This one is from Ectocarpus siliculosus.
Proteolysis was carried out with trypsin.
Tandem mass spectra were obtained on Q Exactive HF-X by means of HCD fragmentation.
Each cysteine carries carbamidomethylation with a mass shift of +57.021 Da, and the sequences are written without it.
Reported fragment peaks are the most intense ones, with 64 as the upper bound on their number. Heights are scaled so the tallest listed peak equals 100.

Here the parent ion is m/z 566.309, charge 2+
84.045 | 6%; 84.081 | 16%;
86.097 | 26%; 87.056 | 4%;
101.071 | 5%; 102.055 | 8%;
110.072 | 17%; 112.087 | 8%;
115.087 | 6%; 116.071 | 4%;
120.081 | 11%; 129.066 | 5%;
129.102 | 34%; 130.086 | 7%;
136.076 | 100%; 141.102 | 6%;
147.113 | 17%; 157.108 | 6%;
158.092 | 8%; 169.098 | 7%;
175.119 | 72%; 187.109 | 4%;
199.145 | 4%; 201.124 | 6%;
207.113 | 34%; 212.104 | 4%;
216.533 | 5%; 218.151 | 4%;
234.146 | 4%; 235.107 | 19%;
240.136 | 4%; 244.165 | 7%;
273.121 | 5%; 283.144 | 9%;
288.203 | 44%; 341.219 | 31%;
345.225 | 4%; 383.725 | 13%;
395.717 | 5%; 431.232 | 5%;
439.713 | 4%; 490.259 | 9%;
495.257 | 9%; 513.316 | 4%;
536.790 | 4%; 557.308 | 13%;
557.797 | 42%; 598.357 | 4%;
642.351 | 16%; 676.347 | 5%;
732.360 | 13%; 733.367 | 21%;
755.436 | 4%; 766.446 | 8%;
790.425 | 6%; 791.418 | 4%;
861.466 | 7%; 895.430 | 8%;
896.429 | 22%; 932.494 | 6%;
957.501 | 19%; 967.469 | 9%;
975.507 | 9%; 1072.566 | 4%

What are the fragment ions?
- 175.12: y1
- 490.26: y4
- 975.51: y9
- 513.32: b5
- 642.35: b6
- 755.44: b7
- 957.50: b9
- 157.11: y1-H2O
- 158.09: y1-NH3
- 273.12: y2-NH3
- 557.31: precursor-H2O^2
- 557.80: precursor-NH3^2
- 84.05: Imm-E-H2O
- 86.10: Imm-L/I
- 102.06: Imm-E
- 112.09: Imm-R-NH3

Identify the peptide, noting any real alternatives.
RGSIVELSDR
Chance of being right: 99%
Also possible: nothing close

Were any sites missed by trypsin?
After R1; 1 in total.

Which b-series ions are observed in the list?
b5, b6, b7 and b9.